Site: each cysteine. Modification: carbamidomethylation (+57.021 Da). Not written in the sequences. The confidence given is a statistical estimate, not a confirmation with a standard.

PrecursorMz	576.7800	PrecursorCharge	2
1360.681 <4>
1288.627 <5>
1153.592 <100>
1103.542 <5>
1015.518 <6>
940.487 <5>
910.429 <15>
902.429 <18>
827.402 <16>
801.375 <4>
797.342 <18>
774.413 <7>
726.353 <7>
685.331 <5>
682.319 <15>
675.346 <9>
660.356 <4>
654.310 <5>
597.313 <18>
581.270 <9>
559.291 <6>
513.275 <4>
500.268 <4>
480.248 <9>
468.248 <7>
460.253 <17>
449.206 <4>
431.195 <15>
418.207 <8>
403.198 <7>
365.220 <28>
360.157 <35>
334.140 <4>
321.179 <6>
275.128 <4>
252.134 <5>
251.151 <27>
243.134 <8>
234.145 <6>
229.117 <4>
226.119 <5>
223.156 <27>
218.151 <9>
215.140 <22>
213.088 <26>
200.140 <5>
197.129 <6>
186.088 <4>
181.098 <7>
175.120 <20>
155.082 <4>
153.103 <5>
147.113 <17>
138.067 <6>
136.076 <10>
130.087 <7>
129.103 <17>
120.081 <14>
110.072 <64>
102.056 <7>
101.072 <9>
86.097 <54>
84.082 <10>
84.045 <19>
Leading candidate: ELLDTYGGER - near certain, 99%
Theoretical neutral mass: 1151.5459 Da | Cleavages seen: 6 of 9 | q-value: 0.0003 | Protein match: Diadenosine tetraphosphatase (SRIMR7_19365, A0ABY3Z436) | Location: 282-291 | Species: Streptomyces rimosus | Neutral mass: 1151.545 Da
Peak labels: 84.045 [imm(E-H2O)], 86.097 [imm(L/I)], 102.056 [a1], 136.076 [imm(Y)], 175.120 [y1], 215.140 [a2], 243.134 [b2], 418.207 [y4], 581.270 [y5], 682.319 [y6], 797.342 [y7], 910.429 [y8]

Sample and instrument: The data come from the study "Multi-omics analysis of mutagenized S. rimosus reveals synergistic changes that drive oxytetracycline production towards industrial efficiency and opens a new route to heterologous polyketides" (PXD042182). Taxonomy: Streptomyces rimosus subsp. rimosus. Recorded for this sample: material: cells. Digest: trypsin. MS instrument: Q Exactive HF. Fragment m/z values are singly charged equivalents where a charge could be assigned, and as recorded otherwise.